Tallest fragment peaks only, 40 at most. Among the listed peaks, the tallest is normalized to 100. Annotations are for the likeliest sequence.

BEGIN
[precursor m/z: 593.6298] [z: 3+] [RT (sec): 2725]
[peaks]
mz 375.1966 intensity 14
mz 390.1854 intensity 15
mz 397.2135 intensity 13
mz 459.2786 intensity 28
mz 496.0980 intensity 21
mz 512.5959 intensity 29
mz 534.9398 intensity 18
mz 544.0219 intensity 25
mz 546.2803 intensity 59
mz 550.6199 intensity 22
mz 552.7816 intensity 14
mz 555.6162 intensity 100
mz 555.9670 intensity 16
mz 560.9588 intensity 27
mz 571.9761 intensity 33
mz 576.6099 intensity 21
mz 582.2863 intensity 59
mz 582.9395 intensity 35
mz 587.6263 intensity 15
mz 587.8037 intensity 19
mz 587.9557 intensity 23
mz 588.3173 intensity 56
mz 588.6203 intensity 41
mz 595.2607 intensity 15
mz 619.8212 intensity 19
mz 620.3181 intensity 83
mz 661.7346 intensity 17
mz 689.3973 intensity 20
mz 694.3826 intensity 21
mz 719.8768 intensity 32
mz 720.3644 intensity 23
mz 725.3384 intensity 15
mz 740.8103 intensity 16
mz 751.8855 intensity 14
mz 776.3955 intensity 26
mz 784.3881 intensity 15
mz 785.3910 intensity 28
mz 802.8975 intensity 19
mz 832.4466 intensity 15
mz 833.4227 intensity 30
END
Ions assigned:
ion	m/z
y8 2+	546.2803
y13 3+	555.6162
p-H2O 3+	587.6263
p-NH3 3+	587.9557
y9 2+	619.8212
y11 2+	719.8768
y12 2+	784.3881
b13 2+	802.8975
Best hit: NPESLFLLEEM(ox)RER, strong
Elemental formula: C76H123N21O26S; Calculated monoisotopic mass: 1777.8669 Da; Share of listed intensity explained: 25%; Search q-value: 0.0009; Source protein: Myosin IF (MYO1F, F1MMC7); Residues whose order the peaks leave open: S4-L5, L7-E13

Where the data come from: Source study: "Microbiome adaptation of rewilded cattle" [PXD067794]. The sample material stems from Bos taurus. Sample conditions: material: feces; setting: rewilded free-ranging herd, forest and coastal foraging; extract: microbial cell protein, in-gel tryptic digest. For digestion, trypsin was used. MS/MS acquired on timsTOF Pro.